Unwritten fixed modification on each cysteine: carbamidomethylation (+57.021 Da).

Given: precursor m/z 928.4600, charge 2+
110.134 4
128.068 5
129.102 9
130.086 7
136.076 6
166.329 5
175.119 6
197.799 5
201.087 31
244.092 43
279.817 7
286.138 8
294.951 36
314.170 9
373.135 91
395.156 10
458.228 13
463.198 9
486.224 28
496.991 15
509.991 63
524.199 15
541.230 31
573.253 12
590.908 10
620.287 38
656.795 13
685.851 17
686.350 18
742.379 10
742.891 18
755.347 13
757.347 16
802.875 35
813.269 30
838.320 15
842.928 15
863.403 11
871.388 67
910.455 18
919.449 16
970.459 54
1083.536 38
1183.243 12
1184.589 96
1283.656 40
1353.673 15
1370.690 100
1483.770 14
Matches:
  GDAQ(+0.98)ISVTLVNHSEQEK - 0.99
Molecular formula: C77H126N22O31; Mass error: +5.1 ppm; Explained intensity: 63%; Protein match: Protein 4.2 (EPB42, P16452); Observed mass: 1854.905 Da
Peak labels: 620.287 is y5+ | 757.347 is y6+ | 871.388 is y7+ | 970.459 is y8+ | 1083.536 is y9+ | 1184.589 is y10+ | 1283.656 is y11+ | 1370.690 is y12+ | 685.851 is y12++ | 1483.770 is y13+ | 244.092 is b3+ | 373.135 is b4+ | 486.224 is b5+ | 573.253 is b6+ | 129.102 is y1-H2O+ | 130.086 is y1-NH3+ | 1353.673 is y12-NH3+ | 919.449 is precursor-H2O++ | 201.087 is int(AQ(+0.98)) | 314.170 is int(AQ(+0.98)I) | 686.350 is y12++ 13C

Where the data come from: This one is from Homo sapiens. The protease here was trypsin. Peptide fragmentation: HCD.